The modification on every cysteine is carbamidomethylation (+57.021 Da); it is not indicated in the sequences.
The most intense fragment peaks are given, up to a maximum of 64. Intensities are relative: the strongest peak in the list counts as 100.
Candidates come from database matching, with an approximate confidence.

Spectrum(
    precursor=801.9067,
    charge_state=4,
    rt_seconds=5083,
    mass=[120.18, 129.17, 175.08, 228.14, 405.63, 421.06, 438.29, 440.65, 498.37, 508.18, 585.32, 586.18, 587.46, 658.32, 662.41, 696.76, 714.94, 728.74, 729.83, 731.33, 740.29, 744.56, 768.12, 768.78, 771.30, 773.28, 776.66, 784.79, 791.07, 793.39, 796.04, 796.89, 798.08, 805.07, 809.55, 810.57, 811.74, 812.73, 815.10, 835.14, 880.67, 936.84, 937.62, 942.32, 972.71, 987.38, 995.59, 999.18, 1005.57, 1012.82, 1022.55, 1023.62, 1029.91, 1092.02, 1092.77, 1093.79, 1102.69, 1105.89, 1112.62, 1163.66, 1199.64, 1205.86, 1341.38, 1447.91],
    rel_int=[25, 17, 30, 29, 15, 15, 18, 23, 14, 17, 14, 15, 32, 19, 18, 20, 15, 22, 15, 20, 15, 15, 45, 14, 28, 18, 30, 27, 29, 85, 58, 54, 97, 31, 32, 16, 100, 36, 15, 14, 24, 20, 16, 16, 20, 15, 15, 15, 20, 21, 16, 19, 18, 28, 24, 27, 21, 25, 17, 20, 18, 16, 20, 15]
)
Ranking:
1. KYESGMVLNPITIHPDETLADAFEVMKR (prob. 90%)
Formula: C142H226N36O44S2
Monoisotopic mass: 3203.5995 Da
Share of listed intensity explained: 27%
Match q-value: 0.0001
Source protein: Inosine-5'-monophosphate dehydrogenase (guaB, A0A1S1P243)
Protein positions: 92-119
Taxon: Methylorubrum extorquens
Order not shown by the fragments: K1-S4, G5-V7, L8-N9, P10-I11, I13-H14, P15-A20, D21-A22, E24-K27
Peaks accounted for: 175.08 (y1); 662.41 (y5); 809.55 (y6); 995.59 (y8); 498.37 (y8^2+); 811.74 (y14^2+); 936.84 (y16^2+); 987.38 (y17^2+); 1092.02 (y19^2+); 728.74 (y19^3+); 1205.86 (y21^2+); 508.18 (b4); 1022.55 (b9); 1105.89 (b20^2+); 1102.69 (b10-NH3); 120.18 (imm. F); 810.57 (y6 13C)

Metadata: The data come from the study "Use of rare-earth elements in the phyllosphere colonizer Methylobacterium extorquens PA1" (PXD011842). Taxon: Methylorubrum extorquens PA1. Experimental condition: strain: PA1; material: bacterial cells; setting: in planta (Arabidopsis thaliana phyllosphere). The proteins underwent trypsin digestion. Setup: Orbitrap Fusion, HCD. Fragment m/z values are accurate only to about 0.5.